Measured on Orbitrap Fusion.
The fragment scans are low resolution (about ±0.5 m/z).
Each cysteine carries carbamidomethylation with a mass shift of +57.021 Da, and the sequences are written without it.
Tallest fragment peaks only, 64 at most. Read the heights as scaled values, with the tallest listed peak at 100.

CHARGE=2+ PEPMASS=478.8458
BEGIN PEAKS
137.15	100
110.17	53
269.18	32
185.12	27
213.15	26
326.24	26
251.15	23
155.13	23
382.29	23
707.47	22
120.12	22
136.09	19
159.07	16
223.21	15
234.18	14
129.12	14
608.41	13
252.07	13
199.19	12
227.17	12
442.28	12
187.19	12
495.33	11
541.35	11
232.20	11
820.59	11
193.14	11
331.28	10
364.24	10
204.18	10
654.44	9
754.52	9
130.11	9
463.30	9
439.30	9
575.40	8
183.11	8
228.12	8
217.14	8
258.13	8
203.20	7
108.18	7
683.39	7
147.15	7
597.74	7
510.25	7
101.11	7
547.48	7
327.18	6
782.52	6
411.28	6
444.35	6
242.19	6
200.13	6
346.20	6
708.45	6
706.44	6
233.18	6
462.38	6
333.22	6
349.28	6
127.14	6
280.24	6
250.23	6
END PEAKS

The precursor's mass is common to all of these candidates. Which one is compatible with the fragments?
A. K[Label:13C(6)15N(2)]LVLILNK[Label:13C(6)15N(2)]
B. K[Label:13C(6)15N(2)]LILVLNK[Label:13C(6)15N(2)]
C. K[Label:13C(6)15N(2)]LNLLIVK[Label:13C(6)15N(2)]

The answer is A. Matched ions (b and y): 12 for A, 8 for B and 6 for C.

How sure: very high, 99%
Annotation: 155.13 [y1]; 269.18 [y2]; 382.29 [y3]; 495.33 [y4]; 608.41 [y5]; 707.47 [y6]; 820.59 [y7]; 250.23 [b2]; 349.28 [b3]; 462.38 [b4]; 575.40 [b5]; 137.15 [y1-H2O]; 251.15 [y2-H2O]; 364.24 [y3-H2O]; 232.20 [b2-H2O]; 331.28 [b3-H2O]; 444.35 [b4-H2O]; 547.48 [a5]; 708.45 [y6 13C]